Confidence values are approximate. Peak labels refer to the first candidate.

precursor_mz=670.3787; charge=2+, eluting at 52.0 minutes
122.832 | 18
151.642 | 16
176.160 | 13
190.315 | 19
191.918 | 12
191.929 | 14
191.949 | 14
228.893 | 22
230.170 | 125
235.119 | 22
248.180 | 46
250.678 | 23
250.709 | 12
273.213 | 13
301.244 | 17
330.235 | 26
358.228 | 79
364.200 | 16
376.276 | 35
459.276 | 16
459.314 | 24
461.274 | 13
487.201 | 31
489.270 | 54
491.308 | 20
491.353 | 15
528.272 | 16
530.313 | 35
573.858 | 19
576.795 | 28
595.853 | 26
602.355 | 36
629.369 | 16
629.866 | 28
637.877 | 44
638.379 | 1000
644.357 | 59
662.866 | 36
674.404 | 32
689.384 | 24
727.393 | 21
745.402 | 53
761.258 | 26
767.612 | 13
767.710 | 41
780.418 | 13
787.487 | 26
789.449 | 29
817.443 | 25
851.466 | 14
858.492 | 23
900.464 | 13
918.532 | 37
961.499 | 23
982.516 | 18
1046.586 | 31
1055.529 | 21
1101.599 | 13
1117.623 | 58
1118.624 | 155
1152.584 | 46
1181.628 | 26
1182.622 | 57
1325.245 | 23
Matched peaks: 376.276: y1 +K(+229.16), 982.516: y6, 358.228: b1 +(+229.16)-Q, 489.270: b2 +M, 602.355: b3 +L, 689.384: b4 +S, 817.443: b5 +Q, 459.314: y2-CH4SO, 674.404: y4-CH4SO, 787.487: y5-CH4SO, 918.532: y6-CH4SO, 330.235: a1, 461.274: a2, 789.449: a5, 638.379: precursor-CH4SO++, 230.170: whole tag
Matches: {"(+229.16)-QMLSQM(+15.99)K(+229.16)": "fairly high"}
Molecular formula: C51[13C]8H104N12[15N]2O16S2 | Explained intensity: 54% | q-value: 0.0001 | Residues whose order the peaks leave open: none

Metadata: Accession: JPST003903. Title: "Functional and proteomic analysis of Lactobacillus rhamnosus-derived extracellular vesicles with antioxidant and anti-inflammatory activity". Sample organism: Lacticaseibacillus rhamnosus. Sample details: strain: BS-Pro-8 (KCTC 15876BP); material: bacterial vesicles (extracellular vesicles and cell-derived vesicles, pooled); method: TMT 6-plex, nano-LC C18, Orbitrap Exploris 480; tmt channels: extracellular vesicles and cell-derived vesicles. The proteins underwent trypsin digestion. Precursor fragmentation: HCD.